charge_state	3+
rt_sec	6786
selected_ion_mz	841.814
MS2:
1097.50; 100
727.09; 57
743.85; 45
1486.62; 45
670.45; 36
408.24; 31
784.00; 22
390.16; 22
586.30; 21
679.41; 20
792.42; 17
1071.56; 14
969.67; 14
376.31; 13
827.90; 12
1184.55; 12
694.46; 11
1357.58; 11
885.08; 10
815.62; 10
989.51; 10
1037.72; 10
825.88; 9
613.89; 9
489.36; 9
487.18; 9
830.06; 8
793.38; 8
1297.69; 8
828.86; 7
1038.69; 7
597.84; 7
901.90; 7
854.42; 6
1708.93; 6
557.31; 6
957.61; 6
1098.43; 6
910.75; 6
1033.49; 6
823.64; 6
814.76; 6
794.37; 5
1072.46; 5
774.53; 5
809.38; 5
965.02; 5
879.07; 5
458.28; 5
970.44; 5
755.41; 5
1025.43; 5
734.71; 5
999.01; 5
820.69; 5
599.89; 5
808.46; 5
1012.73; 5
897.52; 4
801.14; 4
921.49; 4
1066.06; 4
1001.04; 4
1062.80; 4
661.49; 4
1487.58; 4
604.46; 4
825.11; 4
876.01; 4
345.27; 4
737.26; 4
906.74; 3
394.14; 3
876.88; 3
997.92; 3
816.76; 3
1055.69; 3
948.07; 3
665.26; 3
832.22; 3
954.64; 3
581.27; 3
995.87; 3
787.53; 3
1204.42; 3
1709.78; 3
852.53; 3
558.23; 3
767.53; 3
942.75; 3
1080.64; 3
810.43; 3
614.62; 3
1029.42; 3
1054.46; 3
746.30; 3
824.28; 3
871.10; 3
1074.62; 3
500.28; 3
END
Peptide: (tmt)-DLK(tmt)PSNLLLNTTC(triox)DLK(tmt)
How sure: 80%
Lower-ranked matches: (tmt)-DLK(tmt)PSNLLINTTC(triox)DLK(tmt) (5%)
The I/L forms fit the peaks equally well.
Precursor neutral mass: 2522.420 Da
Ion assignments for the first candidate: 345.27 (b1), 376.31 (y1), 408.24 (b3^2), 458.28 (b2), 489.36 (y2), 604.46 (y3), 613.89 (b7^2), 670.45 (b8^2), 727.09 (b9^2), 755.41 (y4), 784.00 (b10^2), 787.53 (a3), 815.62 (b3), 816.76 (b3 isotope), 825.88 (b11-H2O^2 or b11-NH3^2), 885.08 (b12^2), 957.61 (y6), 1071.56 (y7), 1072.46 (y7 isotope), 1074.62 (b15^2), 1184.55 (y8), 1297.69 (y9), 1708.93 (y13), 1709.78 (y13 isotope)

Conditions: Sample from Homo sapiens. Recorded for this sample: fraction: 18. Protein digestion was performed with trypsin. The instrument in this experiment was Orbitrap Fusion Lumos; ions were fragmented by CID. Fragment masses are of low resolution, good to about 0.5 m/z.